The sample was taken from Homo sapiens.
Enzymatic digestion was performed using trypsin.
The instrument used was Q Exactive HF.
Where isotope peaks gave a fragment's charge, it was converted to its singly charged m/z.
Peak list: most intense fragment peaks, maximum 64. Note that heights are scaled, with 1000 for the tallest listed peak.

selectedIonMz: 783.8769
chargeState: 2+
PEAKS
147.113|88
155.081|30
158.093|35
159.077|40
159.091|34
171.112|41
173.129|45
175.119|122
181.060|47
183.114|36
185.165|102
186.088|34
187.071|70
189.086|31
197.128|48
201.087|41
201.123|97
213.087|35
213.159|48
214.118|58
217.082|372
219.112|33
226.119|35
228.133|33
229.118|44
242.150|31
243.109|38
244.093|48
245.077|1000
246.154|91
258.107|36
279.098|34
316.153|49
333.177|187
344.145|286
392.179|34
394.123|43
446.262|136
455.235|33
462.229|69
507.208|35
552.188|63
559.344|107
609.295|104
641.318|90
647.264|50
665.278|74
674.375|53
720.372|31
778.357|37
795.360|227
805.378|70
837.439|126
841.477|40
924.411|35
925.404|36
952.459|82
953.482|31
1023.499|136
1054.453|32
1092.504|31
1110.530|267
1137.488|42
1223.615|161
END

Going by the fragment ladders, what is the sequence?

The precursor ion (m/z 783.8769, charge 2+) has a neutral mass of 1565.739 Da.

y ions read from the C-terminal end; the starting point is water plus a proton (19.018):
y1 147.113: +128.095 = K
y 333.177: +186.064 = possibly W, or A + D, or E + G (order not shown)
y 446.262: +113.085 = L/I
y 559.344: +113.082 = L/I
y 674.375: +115.031 = D
y 837.439: +163.064 = Y
y 952.459: +115.020 = D
y 1023.499: +71.040 = A
y 1110.530: +87.031 = S
y 1223.615: +113.085 = L/I
MH+ minus the last y ion: 343.13 = a gap, left open

We read the b series from the N-terminus, starting from a proton (1.007):
b2 245.077: +244.070 = possibly D + E, or M(+15.99) + P (order not shown)
b3 344.145: +99.068 = V

Sequence with mass gaps: [244.070]VLSADYDLL[186.064]K. L stands for leucine or isoleucine, which have the same mass.

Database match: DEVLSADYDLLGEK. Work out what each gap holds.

Gap 244.070 -> DE (244.070)
Gap 186.064 -> GE (186.064)
The whole peptide comes to 1565.746 Da, against 1565.739 measured.

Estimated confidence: 0.99
Ion assignments:
| m/z | ion |
|---|---|
| 147.113 | y1 |
| 159.077 | SA internal |
| 171.112 | LG internal |
| 173.129 | LS-CO internal |
| 183.114 | LS-H2O internal |
| 185.165 | VL-CO internal |
| 187.071 | AD internal |
| 201.123 | LS internal |
| 213.159 | VL internal |
| 217.082 | a2 |
| 229.118 | EV internal |
| 245.077 | b2 |
| 279.098 | DY internal |
| 316.153 | a3 |
| 333.177 | y3 |
| 344.145 | b3 |
| 392.179 | YDL internal |
| 394.123 | DYD internal |
| 446.262 | y4 |
| 507.208 | DYDL internal |
| 559.344 | y5 |
| 674.375 | y6 |
| 837.439 | y7 |
| 952.459 | y8 |
| 1023.499 | y9 |
| 1110.530 | y10 |
| 1223.615 | y11 |